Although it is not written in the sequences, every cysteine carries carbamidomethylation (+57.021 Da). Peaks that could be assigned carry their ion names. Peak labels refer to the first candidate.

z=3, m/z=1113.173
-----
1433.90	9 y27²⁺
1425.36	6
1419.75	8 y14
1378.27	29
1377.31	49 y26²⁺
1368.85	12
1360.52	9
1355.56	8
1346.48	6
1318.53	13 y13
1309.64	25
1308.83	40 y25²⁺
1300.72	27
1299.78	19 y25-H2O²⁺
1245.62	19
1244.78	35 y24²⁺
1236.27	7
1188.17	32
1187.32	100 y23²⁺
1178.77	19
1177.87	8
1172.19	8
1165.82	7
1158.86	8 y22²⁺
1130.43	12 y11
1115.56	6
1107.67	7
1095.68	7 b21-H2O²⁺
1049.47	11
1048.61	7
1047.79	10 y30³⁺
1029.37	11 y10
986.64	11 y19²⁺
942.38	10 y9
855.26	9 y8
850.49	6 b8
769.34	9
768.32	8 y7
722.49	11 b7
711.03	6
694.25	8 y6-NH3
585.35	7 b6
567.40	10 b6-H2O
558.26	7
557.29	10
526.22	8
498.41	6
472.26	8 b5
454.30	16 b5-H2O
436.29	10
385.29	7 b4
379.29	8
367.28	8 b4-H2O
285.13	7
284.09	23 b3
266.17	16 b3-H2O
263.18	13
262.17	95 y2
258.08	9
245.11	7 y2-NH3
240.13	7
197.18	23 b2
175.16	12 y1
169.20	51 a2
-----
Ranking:
  PVSTSLHQDGSQERPVSLTSTTSSSGSSCDSR | secure, 99%
Molecular formula: C131H217N43O57S | Monoisotopic mass: 3336.5124 Da | Matched intensity: 66% | Backbone bonds with an ion: 19 of 31

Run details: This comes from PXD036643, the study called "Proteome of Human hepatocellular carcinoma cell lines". In terms of species, the sample is from Homo sapiens. Experimental condition: run type: fraction series; strain: HCCLM3; material: cultured cells; health: hepatocellular carcinoma; medium: DMEM with 10% fetal bovine serum; extract: whole-cell lysate tryptic peptides, high-pH reversed-phase fractionated; fraction: 4. The digestion used trypsin. The mass spectrometer used was Q Exactive HF, with HCD as the fragmentation method. Fragment masses are of low resolution, good to about 0.5 m/z.